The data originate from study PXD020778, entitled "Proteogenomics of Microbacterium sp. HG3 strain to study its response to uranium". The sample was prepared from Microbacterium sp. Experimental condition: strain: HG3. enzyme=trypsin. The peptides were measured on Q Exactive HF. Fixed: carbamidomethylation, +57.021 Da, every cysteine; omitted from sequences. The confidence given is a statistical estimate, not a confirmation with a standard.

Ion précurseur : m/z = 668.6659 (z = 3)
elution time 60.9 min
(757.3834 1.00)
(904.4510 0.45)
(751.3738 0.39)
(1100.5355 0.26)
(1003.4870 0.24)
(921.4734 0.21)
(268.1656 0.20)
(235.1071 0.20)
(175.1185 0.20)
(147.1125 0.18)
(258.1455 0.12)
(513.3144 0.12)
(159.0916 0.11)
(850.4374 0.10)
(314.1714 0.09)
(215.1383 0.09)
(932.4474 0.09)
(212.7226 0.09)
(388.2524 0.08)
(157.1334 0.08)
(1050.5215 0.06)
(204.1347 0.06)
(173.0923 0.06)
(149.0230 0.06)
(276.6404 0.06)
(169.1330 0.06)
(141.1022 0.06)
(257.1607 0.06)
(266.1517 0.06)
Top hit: RVTGVEDFPADNEWIQK
How sure: probable, 90%
Modifications: none
Formula: C89H134N24O29
Theoretical neutral mass: 2002.9749 Da
Mass error: +0.5 ppm
Cleavages seen: 7 of 16
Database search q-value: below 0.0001
Neutral mass: 2002.976 Da
Peak annotations:
147.1125: y1
159.0916: Imm-W
257.1607: b5^2+
258.1455: y2-NH3
388.2524: y3
513.3144: b5
757.3834: b7
904.4510: b8
932.4474: y7
1003.4870: y8
1100.5355: y9
Likely also present: ATLEAVGGYLGER (2+, m/z 668.35): b2 173.0923, y1 175.1185, y7 751.3738, y8 850.4374, y9 921.4734, y10 1050.5215